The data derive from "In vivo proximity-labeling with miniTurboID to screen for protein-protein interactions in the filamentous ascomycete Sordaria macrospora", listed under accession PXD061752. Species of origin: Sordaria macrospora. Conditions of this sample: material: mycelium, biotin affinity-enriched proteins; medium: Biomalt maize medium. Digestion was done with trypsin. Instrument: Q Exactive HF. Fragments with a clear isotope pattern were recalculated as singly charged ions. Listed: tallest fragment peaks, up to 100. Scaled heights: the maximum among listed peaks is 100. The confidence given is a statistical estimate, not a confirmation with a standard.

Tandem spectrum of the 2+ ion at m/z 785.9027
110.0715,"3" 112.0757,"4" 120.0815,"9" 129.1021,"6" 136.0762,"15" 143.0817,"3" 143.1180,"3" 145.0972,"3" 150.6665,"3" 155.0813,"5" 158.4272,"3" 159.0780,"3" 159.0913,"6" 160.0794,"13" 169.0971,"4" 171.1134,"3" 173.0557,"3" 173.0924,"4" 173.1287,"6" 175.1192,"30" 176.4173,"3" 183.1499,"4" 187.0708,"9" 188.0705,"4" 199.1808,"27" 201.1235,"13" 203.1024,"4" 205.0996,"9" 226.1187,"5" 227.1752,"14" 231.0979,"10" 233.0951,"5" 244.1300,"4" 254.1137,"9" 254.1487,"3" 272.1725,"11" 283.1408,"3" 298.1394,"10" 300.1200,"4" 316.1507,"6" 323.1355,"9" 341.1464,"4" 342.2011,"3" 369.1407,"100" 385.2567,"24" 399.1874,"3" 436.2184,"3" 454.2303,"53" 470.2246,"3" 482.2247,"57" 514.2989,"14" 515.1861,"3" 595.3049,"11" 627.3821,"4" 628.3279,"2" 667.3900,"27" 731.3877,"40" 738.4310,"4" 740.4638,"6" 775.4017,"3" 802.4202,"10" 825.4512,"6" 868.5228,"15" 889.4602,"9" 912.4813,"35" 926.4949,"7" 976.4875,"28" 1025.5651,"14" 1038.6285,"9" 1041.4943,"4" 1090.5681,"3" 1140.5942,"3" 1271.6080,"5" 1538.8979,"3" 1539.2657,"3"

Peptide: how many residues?
It contains 15 residues.

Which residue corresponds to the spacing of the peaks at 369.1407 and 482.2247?
Observed 113.0840, residue mass 113.0841, matched to leucine or isoleucine (L/I).

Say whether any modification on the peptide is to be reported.
Yes. Modification(s): cyclisation to pyroglutamate on the N-terminus and oxidation on M12.

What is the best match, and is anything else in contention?
  [Gln->pyro-Glu]-QAADILSSAPAM[Oxidation]QIR (0.90)

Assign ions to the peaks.
a2 at 155.0813, y1 at 175.1192, a3 at 226.1187, b3 at 254.1137, a4 at 341.1464, int DIL at 342.2011, b4 at 369.1407, a5 at 454.2303, b5 at 482.2247, b6 at 595.3049, y6-CH4SO at 667.3900, y6 at 731.3877, y7-CH4SO at 738.4310, y7 at 802.4202, y8 at 889.4602, y9 at 976.4875